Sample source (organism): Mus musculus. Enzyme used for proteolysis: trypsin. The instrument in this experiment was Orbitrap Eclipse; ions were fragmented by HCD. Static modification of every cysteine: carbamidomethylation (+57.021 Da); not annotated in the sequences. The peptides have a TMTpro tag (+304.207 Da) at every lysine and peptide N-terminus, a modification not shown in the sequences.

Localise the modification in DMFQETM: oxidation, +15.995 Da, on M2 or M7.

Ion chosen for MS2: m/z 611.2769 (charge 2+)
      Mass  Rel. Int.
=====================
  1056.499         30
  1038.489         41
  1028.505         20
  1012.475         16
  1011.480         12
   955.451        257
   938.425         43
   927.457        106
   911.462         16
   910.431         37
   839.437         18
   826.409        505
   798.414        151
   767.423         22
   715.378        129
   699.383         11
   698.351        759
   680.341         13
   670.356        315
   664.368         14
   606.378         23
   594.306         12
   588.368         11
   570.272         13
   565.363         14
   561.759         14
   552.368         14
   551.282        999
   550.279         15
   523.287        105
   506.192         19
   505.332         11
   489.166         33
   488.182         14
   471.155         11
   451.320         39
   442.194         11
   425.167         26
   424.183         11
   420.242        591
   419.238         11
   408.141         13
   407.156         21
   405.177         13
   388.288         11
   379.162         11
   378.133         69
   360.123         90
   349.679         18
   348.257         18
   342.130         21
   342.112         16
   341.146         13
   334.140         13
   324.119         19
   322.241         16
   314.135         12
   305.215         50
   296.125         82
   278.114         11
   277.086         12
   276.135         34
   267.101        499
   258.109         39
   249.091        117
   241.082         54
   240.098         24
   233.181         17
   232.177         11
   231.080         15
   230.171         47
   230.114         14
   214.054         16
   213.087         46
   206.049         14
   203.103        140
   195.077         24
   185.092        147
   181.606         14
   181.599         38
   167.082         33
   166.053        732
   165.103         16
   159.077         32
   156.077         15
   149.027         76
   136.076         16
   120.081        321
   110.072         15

The location is M7: DMFQETM[Oxidation]. For y1 at 166.053, b2 at 551.282 and b3 at 698.351, M7 gives a match and placement on M2 gives none.

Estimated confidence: almost certain
Assignments: b2 at 551.282, b3 at 698.351, y1 at 166.053, b1 at 420.242, b4 at 826.409, y2 at 267.101, imm. F at 120.081, a3 at 670.356, b5 at 955.451, a4 at 798.414, y2-64 at 203.103, y2-18 at 249.091, a5 at 927.457, a2 at 523.287, y3-18 at 378.133, intact tag at 305.215, b5-17 at 938.425, b6-18 at 1038.489, internal QE at 258.109, internal FQ at 276.135, b6 at 1056.499, internal QE-18 at 240.098, a6 at 1028.505, y4-18 at 506.192, internal QE-28 at 230.114, internal FQE at 405.177, b3-18 at 680.341